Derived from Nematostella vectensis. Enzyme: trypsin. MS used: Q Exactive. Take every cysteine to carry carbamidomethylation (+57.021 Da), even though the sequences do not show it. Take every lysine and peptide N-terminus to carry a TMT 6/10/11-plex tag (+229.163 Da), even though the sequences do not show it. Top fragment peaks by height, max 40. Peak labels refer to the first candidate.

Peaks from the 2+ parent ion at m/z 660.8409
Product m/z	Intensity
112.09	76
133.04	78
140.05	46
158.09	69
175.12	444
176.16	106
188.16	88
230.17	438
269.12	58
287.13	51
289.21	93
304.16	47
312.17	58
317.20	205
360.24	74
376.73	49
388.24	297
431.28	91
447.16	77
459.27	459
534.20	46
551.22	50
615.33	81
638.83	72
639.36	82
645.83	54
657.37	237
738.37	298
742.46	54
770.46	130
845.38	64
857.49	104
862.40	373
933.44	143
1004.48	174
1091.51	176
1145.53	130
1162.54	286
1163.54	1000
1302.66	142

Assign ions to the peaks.
112.09 imm. R-17, 133.04 imm. C(cam), 158.09 y1-17, 175.12 y1, 230.17 tag ion, 287.13 y2-17, 289.21 a1, 304.16 y2, 317.20 b1, 360.24 a2, 388.24 b2, 431.28 a3, 447.16 y3-17, 459.27 b3, 534.20 y4-17, 551.22 y4, 639.36 b5-18, 657.37 b5, 742.46 a6, 770.46 b6, 845.38 y7-17, 857.49 b7, 862.40 y7, 933.44 y8, 1004.48 y9

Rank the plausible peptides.
#1 SAAPTLSCER - 99%

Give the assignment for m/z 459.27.
The ion observed at m/z 459.27 is b3. It represents the first 3 residues (SAA), charge 1+.

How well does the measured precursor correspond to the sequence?
By calculation the m/z is 660.8426, which means an error of -2.6 ppm.

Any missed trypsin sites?
No missed cleavages.

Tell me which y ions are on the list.
y1, y2, y4, y7, y8 and y9.